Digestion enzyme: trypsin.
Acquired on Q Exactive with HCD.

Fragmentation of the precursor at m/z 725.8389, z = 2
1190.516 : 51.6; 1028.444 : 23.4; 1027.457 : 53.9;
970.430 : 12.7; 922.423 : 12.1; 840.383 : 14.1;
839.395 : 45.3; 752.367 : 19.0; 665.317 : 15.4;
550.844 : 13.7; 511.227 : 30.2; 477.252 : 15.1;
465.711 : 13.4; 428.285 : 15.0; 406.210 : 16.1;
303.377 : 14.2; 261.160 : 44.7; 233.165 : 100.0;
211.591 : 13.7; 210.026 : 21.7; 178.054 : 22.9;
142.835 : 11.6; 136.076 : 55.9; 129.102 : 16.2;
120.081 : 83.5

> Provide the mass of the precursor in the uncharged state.
1449.663 Da; that is (m/z − 1.00728) times 2.

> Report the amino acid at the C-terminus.
It is lysine (K).

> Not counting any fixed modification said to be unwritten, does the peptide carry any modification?
No, nothing to report.

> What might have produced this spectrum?
LFYGMSSSTAMQK (99%)

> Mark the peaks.
120.081 immonium F; 129.102 y_1-18; 136.076 immonium Y; 233.165 a_2; 261.160 b_2; 406.210 y_3; 477.252 y_4; 665.317 y_6; 752.367 y_7; 839.395 y_8; 970.430 y_9; 1027.457 y_10; 1190.516 y_11

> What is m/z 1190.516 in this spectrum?
m/z 1190.516 = y_11; the last 11 residues (YGMSSSTAMQK), charge 1+.

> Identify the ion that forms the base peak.
That's a_2 at m/z 233.165, in other words the first 2 residues (LF), charge 1+, minus CO.

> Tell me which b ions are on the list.
b2.

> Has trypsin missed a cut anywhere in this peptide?
None.